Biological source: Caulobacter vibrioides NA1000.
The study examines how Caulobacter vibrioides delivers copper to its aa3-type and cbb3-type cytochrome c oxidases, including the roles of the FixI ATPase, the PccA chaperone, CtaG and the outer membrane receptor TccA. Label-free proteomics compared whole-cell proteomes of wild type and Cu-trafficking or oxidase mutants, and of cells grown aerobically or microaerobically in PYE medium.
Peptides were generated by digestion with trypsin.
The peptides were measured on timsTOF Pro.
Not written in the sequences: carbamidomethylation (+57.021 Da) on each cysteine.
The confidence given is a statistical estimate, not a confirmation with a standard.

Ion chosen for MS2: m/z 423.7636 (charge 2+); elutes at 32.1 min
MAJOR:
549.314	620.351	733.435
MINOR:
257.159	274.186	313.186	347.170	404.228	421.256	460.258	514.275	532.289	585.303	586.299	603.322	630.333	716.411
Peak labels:
y2 +VR 274.186
y3 +F 421.256
y4 +Q 549.314
y5 +A 620.351
y6 +L 733.435
y2-NH3 257.159
y3-NH3 404.228
y4-NH3 532.289
y5-NH3 603.322
y6-NH3 716.411
internal LAQ 313.186
internal AQF 347.170
internal LAQF 460.258
ID: ILAQFVR
Certainty: 99%
Modified residues: none; Chemical formula: C40H67N11O9; Theoretical neutral mass: 845.5123 Da; Error: +0.4 ppm; Matched intensity: 96%; Bond coverage: 5 of 6; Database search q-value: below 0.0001; Observed mass: 845.513 Da; Residues whose order the peaks leave open: V6-R7